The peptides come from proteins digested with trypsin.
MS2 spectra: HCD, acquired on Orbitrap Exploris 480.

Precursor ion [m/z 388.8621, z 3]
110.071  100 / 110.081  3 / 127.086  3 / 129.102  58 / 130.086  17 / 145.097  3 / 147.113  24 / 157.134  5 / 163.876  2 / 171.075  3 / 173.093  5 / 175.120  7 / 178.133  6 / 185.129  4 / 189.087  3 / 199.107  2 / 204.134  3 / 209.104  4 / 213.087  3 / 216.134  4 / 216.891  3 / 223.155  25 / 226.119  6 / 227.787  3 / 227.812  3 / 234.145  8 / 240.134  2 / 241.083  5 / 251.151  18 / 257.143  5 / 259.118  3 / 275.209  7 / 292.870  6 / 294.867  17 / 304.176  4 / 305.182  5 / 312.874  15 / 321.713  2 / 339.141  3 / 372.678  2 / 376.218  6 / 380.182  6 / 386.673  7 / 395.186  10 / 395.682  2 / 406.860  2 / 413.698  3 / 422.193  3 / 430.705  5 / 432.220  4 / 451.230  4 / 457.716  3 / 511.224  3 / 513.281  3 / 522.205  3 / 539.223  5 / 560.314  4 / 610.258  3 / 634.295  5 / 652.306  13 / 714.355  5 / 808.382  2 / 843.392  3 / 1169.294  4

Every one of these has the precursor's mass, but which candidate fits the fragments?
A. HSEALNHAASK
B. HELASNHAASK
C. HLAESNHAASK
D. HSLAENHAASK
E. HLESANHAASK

Best fit: C
Matched ions (b and y): 9 for A, 12 for B, 15 for C, 9 for D and 11 for E.

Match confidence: high
Marked peaks:
imm. H: 110.071
y1-H2O: 129.102
a2: 223.155
y1: 147.113
b2: 251.151
y1-NH3: 130.086
b6: 652.306
b7 2+: 395.186
y2: 234.145
b7-NH3 2+: 386.673
b4 2+: 226.119
y4: 376.218
y7: 714.355
internal LA-CO: 157.134
b8 2+: 430.705
y3: 305.182
y5 2+: 257.143
b6-H2O: 634.295
b3-H2O: 304.176
b4: 451.230
internal LA: 185.129
internal HA: 209.104
y2-H2O: 216.134
y9 2+: 457.716
y5: 513.281
b8-NH3 2+: 422.193
y8: 843.392
internal SNH: 339.141